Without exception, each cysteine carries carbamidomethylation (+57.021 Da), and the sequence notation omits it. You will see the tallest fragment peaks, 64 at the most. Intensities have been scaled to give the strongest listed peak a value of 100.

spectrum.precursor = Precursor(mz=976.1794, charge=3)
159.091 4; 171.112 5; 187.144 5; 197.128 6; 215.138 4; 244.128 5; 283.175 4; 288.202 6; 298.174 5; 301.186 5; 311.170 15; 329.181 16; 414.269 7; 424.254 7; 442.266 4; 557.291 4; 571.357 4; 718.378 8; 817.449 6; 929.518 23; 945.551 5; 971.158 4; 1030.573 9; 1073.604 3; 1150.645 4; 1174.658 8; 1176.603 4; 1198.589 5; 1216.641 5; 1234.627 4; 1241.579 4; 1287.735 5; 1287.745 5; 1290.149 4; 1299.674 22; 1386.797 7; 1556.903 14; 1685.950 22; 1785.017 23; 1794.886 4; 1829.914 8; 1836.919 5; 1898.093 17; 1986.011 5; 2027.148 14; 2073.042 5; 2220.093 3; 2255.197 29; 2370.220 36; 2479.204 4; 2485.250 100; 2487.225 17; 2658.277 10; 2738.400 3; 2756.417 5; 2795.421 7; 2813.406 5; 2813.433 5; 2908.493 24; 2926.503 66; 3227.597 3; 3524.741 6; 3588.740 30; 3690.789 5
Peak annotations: -
Sequence: unknown
Measured neutral mass: 2925.516 Da

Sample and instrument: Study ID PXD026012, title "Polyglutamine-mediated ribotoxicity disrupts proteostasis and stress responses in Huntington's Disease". The study's record names Homo sapiens and Mus musculus. Sample conditions: method: HCD, Orbitrap MS/MS peak list (MaxQuant). Proteins were proteolysed with trypsin. Multiply charged fragments may be listed at their singly charged m/z, since the data were charge-deconvoluted.